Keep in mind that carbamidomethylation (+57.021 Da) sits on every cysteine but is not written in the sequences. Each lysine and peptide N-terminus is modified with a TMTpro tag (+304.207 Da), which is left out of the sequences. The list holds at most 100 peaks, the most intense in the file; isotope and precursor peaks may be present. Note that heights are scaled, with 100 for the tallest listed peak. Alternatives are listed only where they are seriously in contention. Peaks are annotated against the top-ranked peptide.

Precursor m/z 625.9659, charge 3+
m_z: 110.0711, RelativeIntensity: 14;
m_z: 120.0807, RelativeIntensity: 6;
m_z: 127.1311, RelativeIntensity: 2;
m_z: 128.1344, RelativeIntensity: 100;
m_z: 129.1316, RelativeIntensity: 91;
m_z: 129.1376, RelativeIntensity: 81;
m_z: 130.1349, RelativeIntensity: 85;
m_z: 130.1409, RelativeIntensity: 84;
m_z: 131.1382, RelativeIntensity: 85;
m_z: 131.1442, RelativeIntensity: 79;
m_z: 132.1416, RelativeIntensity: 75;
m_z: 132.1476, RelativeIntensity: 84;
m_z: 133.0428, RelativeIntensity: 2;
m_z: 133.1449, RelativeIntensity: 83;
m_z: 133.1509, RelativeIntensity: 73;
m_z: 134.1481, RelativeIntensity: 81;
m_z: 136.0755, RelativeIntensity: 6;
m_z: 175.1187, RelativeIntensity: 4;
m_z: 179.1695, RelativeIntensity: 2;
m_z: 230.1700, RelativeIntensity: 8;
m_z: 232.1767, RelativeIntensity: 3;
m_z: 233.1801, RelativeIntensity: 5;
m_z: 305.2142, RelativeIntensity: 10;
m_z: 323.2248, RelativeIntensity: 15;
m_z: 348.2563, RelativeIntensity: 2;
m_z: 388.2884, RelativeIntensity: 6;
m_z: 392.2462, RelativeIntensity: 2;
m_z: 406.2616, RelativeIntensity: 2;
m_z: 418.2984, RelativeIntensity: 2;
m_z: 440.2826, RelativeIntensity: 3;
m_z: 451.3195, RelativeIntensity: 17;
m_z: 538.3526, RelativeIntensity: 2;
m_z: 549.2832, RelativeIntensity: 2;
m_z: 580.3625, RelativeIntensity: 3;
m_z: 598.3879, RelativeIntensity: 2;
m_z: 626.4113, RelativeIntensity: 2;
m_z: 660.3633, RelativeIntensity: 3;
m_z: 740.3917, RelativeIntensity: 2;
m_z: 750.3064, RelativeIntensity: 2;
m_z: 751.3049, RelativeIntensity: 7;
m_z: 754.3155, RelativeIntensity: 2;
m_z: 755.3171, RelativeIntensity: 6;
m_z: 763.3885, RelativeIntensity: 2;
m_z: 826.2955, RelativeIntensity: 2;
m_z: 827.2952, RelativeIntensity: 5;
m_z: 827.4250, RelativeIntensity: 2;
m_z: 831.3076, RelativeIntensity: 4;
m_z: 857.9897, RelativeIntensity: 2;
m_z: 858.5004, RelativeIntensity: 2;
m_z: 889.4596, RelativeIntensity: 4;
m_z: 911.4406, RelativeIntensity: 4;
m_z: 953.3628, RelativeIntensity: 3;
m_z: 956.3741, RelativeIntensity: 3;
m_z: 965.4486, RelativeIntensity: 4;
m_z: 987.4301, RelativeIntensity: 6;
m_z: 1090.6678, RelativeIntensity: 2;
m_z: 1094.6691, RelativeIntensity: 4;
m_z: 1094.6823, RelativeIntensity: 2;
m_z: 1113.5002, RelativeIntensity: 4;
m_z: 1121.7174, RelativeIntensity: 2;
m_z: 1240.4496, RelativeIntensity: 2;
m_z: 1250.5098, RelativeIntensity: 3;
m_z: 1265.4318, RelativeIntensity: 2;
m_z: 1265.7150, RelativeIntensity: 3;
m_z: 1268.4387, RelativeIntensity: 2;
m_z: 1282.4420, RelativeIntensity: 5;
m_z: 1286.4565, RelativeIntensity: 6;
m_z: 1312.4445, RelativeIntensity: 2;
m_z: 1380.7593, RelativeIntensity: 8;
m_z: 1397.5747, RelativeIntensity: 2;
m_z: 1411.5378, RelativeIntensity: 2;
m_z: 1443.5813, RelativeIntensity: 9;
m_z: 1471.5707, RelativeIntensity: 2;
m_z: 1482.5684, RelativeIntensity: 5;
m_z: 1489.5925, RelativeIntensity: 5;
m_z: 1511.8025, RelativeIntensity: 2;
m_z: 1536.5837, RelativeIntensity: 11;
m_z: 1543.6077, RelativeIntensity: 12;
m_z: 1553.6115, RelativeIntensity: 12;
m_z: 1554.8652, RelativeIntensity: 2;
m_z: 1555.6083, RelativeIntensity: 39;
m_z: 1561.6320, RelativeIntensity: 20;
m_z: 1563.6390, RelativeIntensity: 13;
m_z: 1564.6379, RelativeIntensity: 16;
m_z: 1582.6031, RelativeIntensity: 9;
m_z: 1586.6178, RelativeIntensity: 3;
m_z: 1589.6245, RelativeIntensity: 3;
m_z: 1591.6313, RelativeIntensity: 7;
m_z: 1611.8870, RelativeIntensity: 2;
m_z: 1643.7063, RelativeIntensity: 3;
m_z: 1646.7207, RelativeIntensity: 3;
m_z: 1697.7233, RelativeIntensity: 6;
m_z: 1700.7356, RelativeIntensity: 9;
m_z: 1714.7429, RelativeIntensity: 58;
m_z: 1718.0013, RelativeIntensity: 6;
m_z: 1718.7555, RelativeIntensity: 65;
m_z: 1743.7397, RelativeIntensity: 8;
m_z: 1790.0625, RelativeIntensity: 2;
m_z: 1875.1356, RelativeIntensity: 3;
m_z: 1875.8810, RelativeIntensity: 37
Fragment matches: 451.3195 y1 | 598.3879 y2 | 889.4596 y4 | 1113.5002 y6 | 392.2462 b1 | 763.3885 b4 | 987.4301 b6 | 1875.8810 parent | 120.0807 immonium F | 133.0428 immonium C(cam) | 305.2142 cleaved tag | 127.1311 reporter | 128.1344 reporter | 129.1316 reporter | 129.1376 reporter | 130.1349 reporter | 130.1409 reporter | 131.1382 reporter | 131.1442 reporter | 132.1416 reporter | 132.1476 reporter | 133.1449 reporter | 133.1509 reporter | 134.1481 reporter
Proposed peptides:
1) SNQESDCMFK + a sodium ion in place of a proton (+21.982 Da) (site open) [40%]

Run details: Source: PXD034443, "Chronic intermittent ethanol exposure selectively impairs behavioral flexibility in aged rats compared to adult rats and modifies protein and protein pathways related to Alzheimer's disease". The sample was taken from Rattus norvegicus. Recorded for this sample: material: hippocampus; time: aged (70 weeks old at start); tmt mix: ethanol gavage and water gavage rats; fraction: 21. Digestion was done with trypsin. MS/MS acquired on Q Exactive HF.